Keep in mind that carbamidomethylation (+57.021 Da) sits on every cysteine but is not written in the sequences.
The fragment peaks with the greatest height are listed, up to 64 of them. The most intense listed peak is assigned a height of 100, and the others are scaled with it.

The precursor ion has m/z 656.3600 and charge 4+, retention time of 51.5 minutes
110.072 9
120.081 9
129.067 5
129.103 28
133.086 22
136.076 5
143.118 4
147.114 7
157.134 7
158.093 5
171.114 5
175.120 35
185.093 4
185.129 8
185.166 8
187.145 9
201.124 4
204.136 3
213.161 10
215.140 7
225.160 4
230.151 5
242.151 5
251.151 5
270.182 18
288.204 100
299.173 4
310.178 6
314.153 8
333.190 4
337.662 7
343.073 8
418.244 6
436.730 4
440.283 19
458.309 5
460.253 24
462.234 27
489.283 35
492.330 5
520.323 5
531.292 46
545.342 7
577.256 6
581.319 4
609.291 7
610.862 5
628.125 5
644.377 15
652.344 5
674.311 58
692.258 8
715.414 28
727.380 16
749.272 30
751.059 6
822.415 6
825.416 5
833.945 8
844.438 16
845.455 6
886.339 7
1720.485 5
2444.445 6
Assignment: TITKNGTKPPLDADVNLEAIAGDLR
Assignment confidence: 0.90
Mods: none
Calculated monoisotopic mass: 2621.4024 Da
Protein's organism: Homo sapiens
Precursor neutral mass: 2621.411 Da
Labelled peaks:
158.093: y1-NH3
175.120: y1
187.145: a2
215.140: b2
242.151: int(IAG)
288.204: y2
299.173: b6-H2O^2
460.253: y4
531.292: y5
609.291: int(PPLDAD)
644.377: y6
715.414: y7

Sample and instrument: This sample is of Homo sapiens origin. Digestion protease: trypsin. The experiment used HCD for fragmentation.